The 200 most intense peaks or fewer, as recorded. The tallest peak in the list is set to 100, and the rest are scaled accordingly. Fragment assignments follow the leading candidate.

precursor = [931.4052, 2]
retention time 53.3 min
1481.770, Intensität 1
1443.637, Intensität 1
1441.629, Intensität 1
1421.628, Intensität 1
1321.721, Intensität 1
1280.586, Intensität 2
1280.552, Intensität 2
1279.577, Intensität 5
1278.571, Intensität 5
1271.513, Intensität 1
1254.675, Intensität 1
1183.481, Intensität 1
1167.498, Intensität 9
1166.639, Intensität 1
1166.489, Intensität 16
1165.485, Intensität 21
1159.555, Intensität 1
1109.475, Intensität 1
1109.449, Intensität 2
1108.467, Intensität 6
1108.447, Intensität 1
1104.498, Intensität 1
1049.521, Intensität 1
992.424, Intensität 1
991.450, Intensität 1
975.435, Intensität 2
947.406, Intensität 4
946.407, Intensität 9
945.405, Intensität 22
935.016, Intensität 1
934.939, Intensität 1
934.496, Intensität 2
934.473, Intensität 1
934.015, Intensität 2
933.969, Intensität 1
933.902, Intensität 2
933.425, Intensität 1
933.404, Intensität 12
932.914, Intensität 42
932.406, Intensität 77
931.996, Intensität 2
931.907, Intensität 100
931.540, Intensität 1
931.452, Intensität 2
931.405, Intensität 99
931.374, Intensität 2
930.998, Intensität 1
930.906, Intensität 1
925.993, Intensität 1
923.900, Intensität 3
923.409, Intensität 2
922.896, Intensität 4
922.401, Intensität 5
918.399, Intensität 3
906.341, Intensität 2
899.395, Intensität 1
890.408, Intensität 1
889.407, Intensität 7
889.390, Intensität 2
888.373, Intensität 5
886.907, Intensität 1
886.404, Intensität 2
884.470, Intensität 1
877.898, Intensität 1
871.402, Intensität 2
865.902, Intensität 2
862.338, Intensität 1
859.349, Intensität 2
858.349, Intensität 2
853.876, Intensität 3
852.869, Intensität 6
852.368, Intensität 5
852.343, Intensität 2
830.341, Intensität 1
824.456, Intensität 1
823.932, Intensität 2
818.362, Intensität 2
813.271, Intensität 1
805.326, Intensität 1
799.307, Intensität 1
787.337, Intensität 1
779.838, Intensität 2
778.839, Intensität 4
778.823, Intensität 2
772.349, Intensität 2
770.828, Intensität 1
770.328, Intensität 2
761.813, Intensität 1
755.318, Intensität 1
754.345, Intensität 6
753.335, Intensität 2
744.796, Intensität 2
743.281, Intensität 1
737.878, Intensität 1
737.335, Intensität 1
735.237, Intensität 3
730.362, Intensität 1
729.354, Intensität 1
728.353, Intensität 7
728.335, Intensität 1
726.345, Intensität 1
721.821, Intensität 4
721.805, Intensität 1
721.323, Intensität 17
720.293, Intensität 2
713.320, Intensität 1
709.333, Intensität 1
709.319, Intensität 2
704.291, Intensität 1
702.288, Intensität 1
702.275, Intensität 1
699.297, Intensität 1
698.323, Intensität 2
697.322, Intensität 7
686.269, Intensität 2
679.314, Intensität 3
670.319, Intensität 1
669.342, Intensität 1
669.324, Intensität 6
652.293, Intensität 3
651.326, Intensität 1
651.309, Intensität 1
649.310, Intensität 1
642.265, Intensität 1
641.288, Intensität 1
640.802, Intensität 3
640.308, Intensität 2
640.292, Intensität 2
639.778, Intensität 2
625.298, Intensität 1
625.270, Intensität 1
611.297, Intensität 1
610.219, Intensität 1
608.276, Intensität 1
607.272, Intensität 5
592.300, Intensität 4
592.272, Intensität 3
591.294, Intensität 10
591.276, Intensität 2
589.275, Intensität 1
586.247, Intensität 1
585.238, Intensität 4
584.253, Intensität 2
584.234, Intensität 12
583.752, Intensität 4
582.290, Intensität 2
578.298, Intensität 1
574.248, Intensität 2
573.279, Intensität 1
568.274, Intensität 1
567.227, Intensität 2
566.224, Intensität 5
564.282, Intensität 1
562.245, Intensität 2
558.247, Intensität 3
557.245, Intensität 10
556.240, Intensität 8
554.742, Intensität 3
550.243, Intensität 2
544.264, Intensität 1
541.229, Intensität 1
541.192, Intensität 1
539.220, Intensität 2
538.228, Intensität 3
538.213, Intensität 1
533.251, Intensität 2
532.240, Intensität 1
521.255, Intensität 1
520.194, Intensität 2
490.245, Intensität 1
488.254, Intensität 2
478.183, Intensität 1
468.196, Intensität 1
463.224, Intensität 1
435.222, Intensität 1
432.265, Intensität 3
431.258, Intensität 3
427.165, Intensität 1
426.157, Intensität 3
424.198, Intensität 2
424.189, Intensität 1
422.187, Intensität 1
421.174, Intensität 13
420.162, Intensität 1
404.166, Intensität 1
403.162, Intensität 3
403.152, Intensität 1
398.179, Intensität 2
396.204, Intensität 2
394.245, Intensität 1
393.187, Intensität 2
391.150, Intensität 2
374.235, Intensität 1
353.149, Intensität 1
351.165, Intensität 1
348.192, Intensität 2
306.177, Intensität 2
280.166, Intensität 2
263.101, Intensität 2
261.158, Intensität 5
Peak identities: y3 = 261.158, y4 = 374.235, y5 = 431.258, y6 = 591.294, y7 = 728.353, y8 = 888.373, y9 = 945.405, y10 = 1108.467, y10²⁺ = 554.742, y11 = 1165.485, y12 = 1278.571, y12²⁺ = 639.778, y13 = 1441.629, y13²⁺ = 721.323, y14²⁺ = 778.839, y15²⁺ = 852.368, b4 = 421.174, b5 = 584.234, b6 = 697.322, b7 = 754.345, b11 = 1271.513, b13²⁺ = 744.796, b16²⁺ = 858.349, y14-NH3²⁺ = 770.328, b4-H2O = 403.162, b5-H2O = 566.224, b6-H2O = 679.314, b8-H2O = 899.395, a5 = 556.240, a6 = 669.324, a7 = 726.345, prec-H2O²⁺ = 922.401, prec²⁺ = 931.405, FD internal = 263.101, b4-H2O iso1 = 404.166, b5-H2O iso1 = 567.227, b5 iso1 = 585.238, b5 iso2 = 586.247, y6 iso1 = 592.300, b6 iso1 = 698.323, y13²⁺ iso1 = 721.821, y7 iso1 = 729.354, y7 iso2 = 730.362, y14-NH3²⁺ iso1 = 770.828, y15²⁺ iso1 = 852.869, prec-H2O²⁺ iso1 = 922.896, prec²⁺ iso1 = 931.907, prec²⁺ iso2 = 932.406, prec²⁺ iso3 = 932.914, y9 iso1 = 946.407, y9 iso2 = 947.406, y10 iso1 = 1109.475, y11 iso1 = 1166.489, y11 iso2 = 1167.498, y12 iso1 = 1279.577, y12 iso2 = 1280.586
Possible identities:
* SAFDYLGYGC[Carbamidomethyl]HC[Carbamidomethyl]GLGGK | 99%
Elemental formula: C81H116N22O25S2
Calculated monoisotopic mass: 1860.7923 Da
Neutral mass: 1860.796 Da
Residues the ladder does not order: S1-A2

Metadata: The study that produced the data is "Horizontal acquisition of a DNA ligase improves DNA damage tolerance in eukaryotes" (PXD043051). The sample material stems from Adineta vaga. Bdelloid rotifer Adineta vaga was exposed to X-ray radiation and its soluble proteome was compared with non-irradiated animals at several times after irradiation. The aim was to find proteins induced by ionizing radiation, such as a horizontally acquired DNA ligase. Sample details: material: whole animal soluble protein extract. enzyme=trypsin. The experiment used timsTOF Pro as its mass spectrometer.